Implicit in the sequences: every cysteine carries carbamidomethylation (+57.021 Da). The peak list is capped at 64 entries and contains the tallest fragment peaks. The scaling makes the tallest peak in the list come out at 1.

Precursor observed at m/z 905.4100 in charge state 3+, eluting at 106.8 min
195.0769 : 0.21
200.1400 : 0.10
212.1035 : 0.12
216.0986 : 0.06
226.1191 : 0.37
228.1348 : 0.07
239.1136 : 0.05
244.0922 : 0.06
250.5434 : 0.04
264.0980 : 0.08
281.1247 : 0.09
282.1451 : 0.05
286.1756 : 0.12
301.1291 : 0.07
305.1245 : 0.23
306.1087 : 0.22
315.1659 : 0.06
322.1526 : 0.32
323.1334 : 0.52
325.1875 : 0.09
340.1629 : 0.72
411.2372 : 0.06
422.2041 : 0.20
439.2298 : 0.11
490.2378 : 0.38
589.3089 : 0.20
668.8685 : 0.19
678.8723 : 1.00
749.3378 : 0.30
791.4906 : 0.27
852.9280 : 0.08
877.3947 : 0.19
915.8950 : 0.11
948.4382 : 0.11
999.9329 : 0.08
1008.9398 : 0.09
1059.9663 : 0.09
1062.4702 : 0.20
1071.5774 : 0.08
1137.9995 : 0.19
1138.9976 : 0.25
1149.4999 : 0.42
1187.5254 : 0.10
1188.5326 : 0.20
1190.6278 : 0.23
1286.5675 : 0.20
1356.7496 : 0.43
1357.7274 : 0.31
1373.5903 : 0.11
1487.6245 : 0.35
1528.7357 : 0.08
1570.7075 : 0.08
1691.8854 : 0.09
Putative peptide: NPQVASTWNEVNSHSNAQCVSNNR isolated at M+1 - more likely than not, 80%; or NPQVASTWN(+0.98)EVNSHSNAQCVSNNR - less likely, 10%
Taxon: Homo sapiens
Precursor neutral mass: 2713.208 Da (M+1 peak)
Assigned peaks (top candidate): 490.2378 = y4, 589.3089 = y5, 749.3378 = y6, 877.3947 = y7, 948.4382 = y8, 1062.4702 = y9, 1149.4999 = y10, 1286.5675 = y11, 1373.5903 = y12, 1487.6245 = y13, 1137.9995 = y20^2+, 1187.5254 = y21^2+, 212.1035 = b2, 340.1629 = b3, 439.2298 = b4, 999.9329 = y17-17^2+, 195.0769 = b2-17, 322.1526 = b3-18, 323.1334 = b3-17, 422.2041 = b4-17, 411.2372 = a4, 200.1400 = internal-QV-28, 216.0986 = internal-NE-28, 226.1191 = internal-PQ, 228.1348 = internal-QV, 244.0922 = internal-NE, 301.1291 = internal-WN, 325.1875 = internal-PQV

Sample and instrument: Sample from Homo sapiens. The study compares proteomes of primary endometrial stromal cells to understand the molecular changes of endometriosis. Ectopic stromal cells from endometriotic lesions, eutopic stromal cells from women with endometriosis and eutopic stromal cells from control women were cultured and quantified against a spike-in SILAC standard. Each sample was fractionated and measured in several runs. The proteins were cleaved with trypsin. Acquired with HCD fragmentation.